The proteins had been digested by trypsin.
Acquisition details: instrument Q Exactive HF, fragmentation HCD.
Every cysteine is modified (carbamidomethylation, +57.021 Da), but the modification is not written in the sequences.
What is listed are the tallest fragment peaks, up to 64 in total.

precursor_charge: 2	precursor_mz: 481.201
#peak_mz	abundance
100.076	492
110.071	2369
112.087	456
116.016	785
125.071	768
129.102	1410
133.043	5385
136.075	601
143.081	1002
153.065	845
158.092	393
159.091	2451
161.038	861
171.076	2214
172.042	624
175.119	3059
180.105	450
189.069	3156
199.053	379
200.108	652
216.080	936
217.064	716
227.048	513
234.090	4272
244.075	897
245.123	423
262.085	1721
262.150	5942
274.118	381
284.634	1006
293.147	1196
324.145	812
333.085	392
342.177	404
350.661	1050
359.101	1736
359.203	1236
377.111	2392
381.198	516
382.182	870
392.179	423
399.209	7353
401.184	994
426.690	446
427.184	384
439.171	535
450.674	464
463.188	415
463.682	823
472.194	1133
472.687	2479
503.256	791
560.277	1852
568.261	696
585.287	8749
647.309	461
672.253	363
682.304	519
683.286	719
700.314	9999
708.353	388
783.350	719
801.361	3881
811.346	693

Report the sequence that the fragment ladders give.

The precursor's neutral mass is 960.387 Da, given m/z 481.201 and charge 2+.

y ladder, read from the C-terminal end, beginning with water plus a proton (19.018):
y1 175.119: +156.101 = R
y2 262.150: +87.031 = S
y3 399.209: +137.059 = H
y4 585.287: +186.078 = W
y5 700.314: +115.027 = D
y6 801.361: +101.047 = T
Delta (MH+ - last y): 160.03 = C(+57.02)

The b ladder begins at 1.007 (a proton) and is read from the N-terminus:
b2 262.085: +261.078 = a gap that may be C(+57.02) + T, or M(+15.99) + N (this step gives no order)
b3 377.111: +115.026 = D

The matched peptide is CTDWHSR, calculated mass 960.387 Da.

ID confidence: near certain
Labelled peaks:
700.314  y5+
585.287  y4+
399.209  y3+
262.150  y2+
133.043  a1+
234.090  a2+
801.361  y6+
175.119  y1+
472.687  p-NH3++
159.091  immonium W
377.111  b3+
110.071  immonium H
359.101  b3-H2O+
262.085  b2+
293.147  y4++
472.194  p-H2O++
350.661  y5++
284.634  y4-NH3++
401.184  y6++
244.075  b2-H2O+
382.182  y3-NH3+
324.145  internal WH
683.286  y5-NH3+
783.350  y6-H2O+
568.261  y4-NH3+
439.171  internal DWH
682.304  y5-H2O+
381.198  y3-H2O+
112.087  immonium R-NH3
245.123  y2-NH3+
392.179  y6-H2O++
158.092  y1-NH3+